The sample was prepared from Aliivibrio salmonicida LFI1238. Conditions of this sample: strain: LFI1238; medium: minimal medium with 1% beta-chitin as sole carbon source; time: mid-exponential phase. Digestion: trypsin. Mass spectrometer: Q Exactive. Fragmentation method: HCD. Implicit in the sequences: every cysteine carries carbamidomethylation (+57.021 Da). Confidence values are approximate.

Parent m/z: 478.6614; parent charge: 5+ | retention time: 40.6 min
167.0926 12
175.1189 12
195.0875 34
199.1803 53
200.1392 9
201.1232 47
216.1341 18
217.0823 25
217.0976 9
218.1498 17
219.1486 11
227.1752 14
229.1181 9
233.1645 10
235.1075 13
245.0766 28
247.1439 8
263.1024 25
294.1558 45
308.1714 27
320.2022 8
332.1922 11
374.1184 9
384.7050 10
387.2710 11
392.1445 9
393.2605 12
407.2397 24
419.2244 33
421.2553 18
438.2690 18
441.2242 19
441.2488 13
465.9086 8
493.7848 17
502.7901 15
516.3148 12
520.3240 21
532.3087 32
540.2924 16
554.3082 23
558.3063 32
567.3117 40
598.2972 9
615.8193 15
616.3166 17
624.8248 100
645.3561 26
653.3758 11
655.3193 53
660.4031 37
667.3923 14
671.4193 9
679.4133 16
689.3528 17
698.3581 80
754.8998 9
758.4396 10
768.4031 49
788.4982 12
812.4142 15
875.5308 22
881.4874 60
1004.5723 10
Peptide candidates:
#1 IIGHVFVDIFDEESKKLSNAK: 0.99
Modified residues: none | Molecular formula: C109H173N27O33 | Matched intensity: 79% | Protein: GMP synthase [glutamine-hydrolyzing] (guaA, B6EGZ6) | Position in protein: 302-322 | Measured neutral mass: 2388.271 Da
Fragment assignments: internal GH-CO at 167.09, internal GH at 195.09, a2 at 199.18, y2-H2O at 200.14, y2-NH3 at 201.12, internal SK at 216.13, internal ES at 217.08, y2 at 218.15, internal VF-CO at 219.15, b2 at 227.18, internal DI at 229.12, internal FD-CO at 235.11, internal DE at 245.08, internal VF at 247.14, internal FD at 263.10, internal GHV at 294.16, internal IGH at 308.17, y3 at 332.19, internal DEE at 374.12, internal FDE at 392.14, a4 at 393.26, internal IGHV at 407.24, y4 at 419.22, b4 at 421.26, y8²⁺ at 438.27, internal GHVF at 441.22, b8²⁺ at 441.25, y12³⁺ at 465.91, y9-H2O²⁺ at 493.78, y9²⁺ at 502.79, b5 at 520.32, y5 at 532.31, y10-H2O²⁺ at 558.31, y10²⁺ at 567.31, y11-H2O²⁺ at 615.82, y11-NH3²⁺ at 616.32, y11²⁺ at 624.82, y6 at 660.40, b6 at 667.39, y12-H2O²⁺ at 689.35, y12²⁺ at 698.36, y13²⁺ at 754.90, y7 at 788.50, y14²⁺ at 812.41, y8 at 875.53, b8 at 881.49, y9 at 1004.57